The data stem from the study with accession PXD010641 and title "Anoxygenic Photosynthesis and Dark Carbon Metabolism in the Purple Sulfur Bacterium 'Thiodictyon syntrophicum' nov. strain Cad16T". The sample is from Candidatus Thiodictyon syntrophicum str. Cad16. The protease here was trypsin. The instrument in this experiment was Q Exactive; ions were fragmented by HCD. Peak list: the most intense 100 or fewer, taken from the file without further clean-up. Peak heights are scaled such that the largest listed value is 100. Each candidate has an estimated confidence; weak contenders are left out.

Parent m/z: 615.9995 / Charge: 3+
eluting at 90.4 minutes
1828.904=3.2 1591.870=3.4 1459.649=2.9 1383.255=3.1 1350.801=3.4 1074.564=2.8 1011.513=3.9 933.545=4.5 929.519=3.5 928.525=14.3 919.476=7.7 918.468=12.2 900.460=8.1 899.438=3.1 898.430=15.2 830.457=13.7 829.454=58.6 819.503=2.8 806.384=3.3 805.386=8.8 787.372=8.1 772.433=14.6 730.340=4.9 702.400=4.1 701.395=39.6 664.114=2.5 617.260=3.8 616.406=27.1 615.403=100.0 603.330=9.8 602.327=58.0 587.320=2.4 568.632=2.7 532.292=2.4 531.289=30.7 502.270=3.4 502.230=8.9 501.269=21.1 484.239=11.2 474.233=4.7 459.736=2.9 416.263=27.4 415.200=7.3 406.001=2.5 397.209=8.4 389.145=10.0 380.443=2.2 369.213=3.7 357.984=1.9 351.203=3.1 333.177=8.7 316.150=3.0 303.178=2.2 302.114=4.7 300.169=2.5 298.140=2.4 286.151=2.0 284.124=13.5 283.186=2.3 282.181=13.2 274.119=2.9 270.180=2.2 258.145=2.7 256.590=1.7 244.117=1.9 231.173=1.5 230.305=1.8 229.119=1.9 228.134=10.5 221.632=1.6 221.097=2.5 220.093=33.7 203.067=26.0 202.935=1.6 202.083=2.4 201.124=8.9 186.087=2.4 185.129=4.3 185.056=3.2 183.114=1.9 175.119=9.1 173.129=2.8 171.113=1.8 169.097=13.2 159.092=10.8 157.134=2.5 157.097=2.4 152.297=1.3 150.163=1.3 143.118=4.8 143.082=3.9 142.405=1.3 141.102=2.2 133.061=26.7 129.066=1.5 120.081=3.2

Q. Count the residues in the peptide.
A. Number of residues: 19.

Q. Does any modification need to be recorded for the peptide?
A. Modifications to report: none.

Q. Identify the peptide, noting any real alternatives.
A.
1. AAGQSFVSGIVGAVADIQR (0.99)

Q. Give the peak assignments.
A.
175.119 → y1
303.178 → y2
416.263 → y3
531.289 → y4
602.327 → y5
701.395 → y6
351.203 → y6++
772.433 → y7
829.454 → y8
928.525 → y9
143.082 → b2
805.386 → b9
918.468 → b10
1074.564 → b12
286.151 → y2-NH3
787.372 → b9-H2O
900.460 → b10-H2O
129.066 → internal AG
143.118 → internal GI-CO
157.097 → internal VG
171.113 → internal GI
186.087 → internal GQ
201.124 → internal DI-CO
228.134 → internal VGA
229.119 → internal DI
258.145 → internal SGI
270.180 → internal GIV
120.081 → Imm-F
532.292 → y4 iso1
603.330 → y5 iso1
702.400 → y6 iso1
806.384 → b9 iso1
830.457 → y8 iso1
919.476 → b10 iso1

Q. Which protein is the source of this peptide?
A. Uncharacterized protein (THSYN_18700, A0A2K8UB13), residues 141 to 159 (other genes whose proteins hold it: 1).

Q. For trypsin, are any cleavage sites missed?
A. Count: 0.